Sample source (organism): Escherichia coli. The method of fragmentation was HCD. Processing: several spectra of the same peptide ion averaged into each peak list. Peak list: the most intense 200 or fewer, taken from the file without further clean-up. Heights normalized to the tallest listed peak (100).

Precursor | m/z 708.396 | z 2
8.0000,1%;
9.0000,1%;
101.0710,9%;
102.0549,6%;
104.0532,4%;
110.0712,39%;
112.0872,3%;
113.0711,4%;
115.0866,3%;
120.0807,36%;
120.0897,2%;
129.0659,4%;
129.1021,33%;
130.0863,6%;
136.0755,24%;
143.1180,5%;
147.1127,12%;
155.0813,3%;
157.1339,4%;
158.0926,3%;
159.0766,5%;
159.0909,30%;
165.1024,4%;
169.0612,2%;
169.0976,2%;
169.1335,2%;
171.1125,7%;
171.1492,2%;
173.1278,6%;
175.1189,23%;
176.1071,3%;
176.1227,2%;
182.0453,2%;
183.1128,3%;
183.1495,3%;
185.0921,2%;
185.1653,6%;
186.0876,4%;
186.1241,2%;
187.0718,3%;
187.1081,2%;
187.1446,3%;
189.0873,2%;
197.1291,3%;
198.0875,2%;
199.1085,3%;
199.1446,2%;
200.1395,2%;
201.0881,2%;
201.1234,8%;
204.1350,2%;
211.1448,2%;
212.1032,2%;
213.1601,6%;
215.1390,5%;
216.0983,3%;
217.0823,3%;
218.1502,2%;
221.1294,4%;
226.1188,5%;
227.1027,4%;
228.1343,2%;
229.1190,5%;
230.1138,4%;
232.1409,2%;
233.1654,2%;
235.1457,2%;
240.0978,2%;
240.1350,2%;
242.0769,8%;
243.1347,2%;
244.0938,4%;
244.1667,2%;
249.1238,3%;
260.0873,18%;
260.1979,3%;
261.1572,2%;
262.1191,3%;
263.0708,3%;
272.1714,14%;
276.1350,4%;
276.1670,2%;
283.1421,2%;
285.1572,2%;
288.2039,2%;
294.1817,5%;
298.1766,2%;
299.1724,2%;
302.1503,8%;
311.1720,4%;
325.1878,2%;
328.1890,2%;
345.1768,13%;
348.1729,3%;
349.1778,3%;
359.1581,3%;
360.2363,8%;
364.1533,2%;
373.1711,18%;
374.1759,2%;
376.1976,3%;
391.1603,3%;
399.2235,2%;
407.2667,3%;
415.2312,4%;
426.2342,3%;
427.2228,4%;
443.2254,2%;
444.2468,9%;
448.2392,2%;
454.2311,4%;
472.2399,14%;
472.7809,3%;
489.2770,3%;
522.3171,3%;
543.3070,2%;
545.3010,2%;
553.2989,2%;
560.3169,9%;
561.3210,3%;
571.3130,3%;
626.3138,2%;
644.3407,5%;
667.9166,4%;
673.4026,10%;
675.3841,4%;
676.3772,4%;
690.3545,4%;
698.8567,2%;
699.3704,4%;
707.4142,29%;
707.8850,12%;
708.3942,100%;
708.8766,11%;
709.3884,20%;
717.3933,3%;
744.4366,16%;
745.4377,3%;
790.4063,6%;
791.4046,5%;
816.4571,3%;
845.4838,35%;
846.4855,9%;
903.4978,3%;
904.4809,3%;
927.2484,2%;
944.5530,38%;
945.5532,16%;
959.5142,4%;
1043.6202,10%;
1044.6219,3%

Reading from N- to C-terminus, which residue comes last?
Lysine (K).

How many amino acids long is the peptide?
It contains 14 residues.

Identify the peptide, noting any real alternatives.
GSDLVVTAIAEGRK
Chance of being right: 99%

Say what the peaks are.
708.3942 prec++
944.5530 y9
845.4838 y8
129.1021 y1-H2O
260.0873 b3
373.1711 b4
945.5532 y9 M+1
744.4366 y7
472.2399 b5
345.1768 a4
147.1127 y1
673.4026 y6
1043.6202 y10
444.2468 a5
560.3169 y5
846.4855 y8 M+1
242.0769 b3-H2O
360.2363 y3
102.0549 immonium E
130.0863 y1-NH3
454.2311 b5-H2O
472.7809 y9++
745.4377 y7 M+1
489.2770 y4
112.0872 immonium R-NH3
1044.6219 y10 M+1
522.3171 y10++
561.3210 y5 M+1
571.3130 b6
328.1890 int DLV
543.3070 a6
374.1759 b4 M+1
553.2989 b6-H2O

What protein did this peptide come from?
Glutamate synthase [NADPH] small chain (gltD, P09832), residues 448 to 461.

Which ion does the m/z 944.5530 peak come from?
The ion y9 accounts for m/z 944.5530: the last 9 residues (VTAIAEGRK), charge 1+.

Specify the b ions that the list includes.
b3, b4, b5 and b6.

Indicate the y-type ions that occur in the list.
y1, y3, y4, y5, y6, y7, y8, y9 and y10.